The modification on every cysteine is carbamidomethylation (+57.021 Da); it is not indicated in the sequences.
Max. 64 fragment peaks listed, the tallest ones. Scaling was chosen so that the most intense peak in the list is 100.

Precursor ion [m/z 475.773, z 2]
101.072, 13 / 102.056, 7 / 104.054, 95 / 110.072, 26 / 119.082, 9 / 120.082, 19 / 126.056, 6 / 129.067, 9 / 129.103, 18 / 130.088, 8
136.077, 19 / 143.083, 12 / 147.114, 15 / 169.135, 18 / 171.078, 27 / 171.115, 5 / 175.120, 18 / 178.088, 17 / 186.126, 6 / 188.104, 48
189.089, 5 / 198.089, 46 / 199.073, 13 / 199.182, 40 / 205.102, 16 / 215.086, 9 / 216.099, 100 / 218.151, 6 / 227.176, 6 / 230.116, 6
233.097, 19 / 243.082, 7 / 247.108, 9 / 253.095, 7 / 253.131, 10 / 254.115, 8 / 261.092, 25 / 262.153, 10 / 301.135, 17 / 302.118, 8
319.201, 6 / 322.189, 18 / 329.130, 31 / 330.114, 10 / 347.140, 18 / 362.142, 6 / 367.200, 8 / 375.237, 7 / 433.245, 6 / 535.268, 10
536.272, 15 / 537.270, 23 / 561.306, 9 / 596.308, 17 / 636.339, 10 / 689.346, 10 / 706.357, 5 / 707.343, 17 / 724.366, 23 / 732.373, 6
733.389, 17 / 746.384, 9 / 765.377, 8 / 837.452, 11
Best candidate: LLQYNTAK
Confidence in the match: confident
Alternative assignments: none found
Matched intensity: 21%; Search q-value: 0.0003; Protein match: Strictosidine synthase conserved region domain-containing protein (A0A8R2APC6); Location: 209-216; Species: Bombyx mori; Neutral mass: 949.531 Da; Residues the ladder does not order: none
Identified fragments:
101.072, 13 <imm Q> / 102.056, 7 <none> / 104.054, 95 <none> / 110.072, 26 <none> / 119.082, 9 <none> / 120.082, 19 <none> / 126.056, 6 <none> / 129.067, 9 <none> / 129.103, 18 <y1-18> / 130.088, 8 <y1-17>
136.077, 19 <imm Y> / 143.083, 12 <none> / 147.114, 15 <y1> / 169.135, 18 <none> / 171.078, 27 <none> / 171.115, 5 <none> / 175.120, 18 <none> / 178.088, 17 <none> / 186.126, 6 <none> / 188.104, 48 <none>
189.089, 5 <none> / 198.089, 46 <none> / 199.073, 13 <none> / 199.182, 40 <a2> / 205.102, 16 <none> / 215.086, 9 <none> / 216.099, 100 <none> / 218.151, 6 <y2> / 227.176, 6 <b2> / 230.116, 6 <none>
233.097, 19 <none> / 243.082, 7 <none> / 247.108, 9 <none> / 253.095, 7 <none> / 253.131, 10 <none> / 254.115, 8 <none> / 261.092, 25 <none> / 262.153, 10 <none> / 301.135, 17 <none> / 302.118, 8 <none>
319.201, 6 <y3> / 322.189, 18 <none> / 329.130, 31 <none> / 330.114, 10 <none> / 347.140, 18 <none> / 362.142, 6 <none> / 367.200, 8 <none> / 375.237, 7 <none> / 433.245, 6 <y4> / 535.268, 10 <none>
536.272, 15 <none> / 537.270, 23 <none> / 561.306, 9 <none> / 596.308, 17 <y5> / 636.339, 10 <none> / 689.346, 10 <none> / 706.357, 5 <y6-18> / 707.343, 17 <y6-17> / 724.366, 23 <y6> / 732.373, 6 <none>
733.389, 17 <b6> / 746.384, 9 <none> / 765.377, 8 <none> / 837.452, 11 <y7>

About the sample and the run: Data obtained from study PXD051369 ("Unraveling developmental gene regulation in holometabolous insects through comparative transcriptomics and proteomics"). This one is from Bombyx mori. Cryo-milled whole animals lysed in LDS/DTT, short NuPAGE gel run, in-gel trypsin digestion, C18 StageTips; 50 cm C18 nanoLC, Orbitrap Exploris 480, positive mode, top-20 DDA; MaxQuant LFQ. Experimental condition: material: whole animal; time: egg, freshly laid (white); stage: egg. Digestion was done with trypsin. Which instrument and fragmentation? Orbitrap Exploris 480 and HCD.